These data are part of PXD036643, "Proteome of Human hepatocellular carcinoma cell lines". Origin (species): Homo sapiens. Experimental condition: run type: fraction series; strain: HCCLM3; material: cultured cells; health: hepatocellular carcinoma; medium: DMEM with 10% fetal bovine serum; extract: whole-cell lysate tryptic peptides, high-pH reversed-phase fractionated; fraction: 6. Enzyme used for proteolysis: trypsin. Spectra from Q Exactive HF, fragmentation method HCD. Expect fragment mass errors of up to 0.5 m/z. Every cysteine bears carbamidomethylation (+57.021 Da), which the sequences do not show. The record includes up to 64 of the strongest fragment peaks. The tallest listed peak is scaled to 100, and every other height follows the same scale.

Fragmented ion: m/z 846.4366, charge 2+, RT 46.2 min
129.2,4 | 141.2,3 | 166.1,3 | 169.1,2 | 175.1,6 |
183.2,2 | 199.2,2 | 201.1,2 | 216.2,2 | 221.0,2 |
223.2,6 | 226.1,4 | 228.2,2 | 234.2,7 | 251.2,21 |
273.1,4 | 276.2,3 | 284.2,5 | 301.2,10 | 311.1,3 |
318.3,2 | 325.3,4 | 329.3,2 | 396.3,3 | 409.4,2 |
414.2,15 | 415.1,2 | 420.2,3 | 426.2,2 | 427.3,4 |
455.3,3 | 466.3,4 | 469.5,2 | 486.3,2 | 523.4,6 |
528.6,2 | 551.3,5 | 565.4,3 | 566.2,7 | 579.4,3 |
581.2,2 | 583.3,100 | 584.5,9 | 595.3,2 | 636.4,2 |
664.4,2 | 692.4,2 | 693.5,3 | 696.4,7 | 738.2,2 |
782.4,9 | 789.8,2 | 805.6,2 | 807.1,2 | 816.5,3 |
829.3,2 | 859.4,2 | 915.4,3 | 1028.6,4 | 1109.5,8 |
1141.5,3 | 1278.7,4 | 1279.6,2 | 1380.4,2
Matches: {"LHYHLGCLDPPLTR": 0.99}
Modifications: only the fixed ones
Share of listed intensity explained: 59%
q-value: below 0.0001
Protein match: PHD finger protein 14 (PHF14, O94880)
Protein's organism: Homo sapiens
Residues the ladder does not order: L1-H2, G6-D9, P11-L12
Peak identities: {"583.3": "y5", "251.2": "b2", "414.2": "b3", "1109.5": "b9", "566.2": "y5-NH3", "223.2": "a2", "175.1": "y1", "523.4": "a4", "551.3": "b4", "1028.6": "y9", "1278.7": "y11", "1141.5": "y10", "565.4": "y5-H2O", "396.3": "b3-H2O", "276.2": "y2", "486.3": "y4", "636.4": "a5", "415.1": "b3 iso1", "664.4": "b5", "1279.6": "y11 iso1"}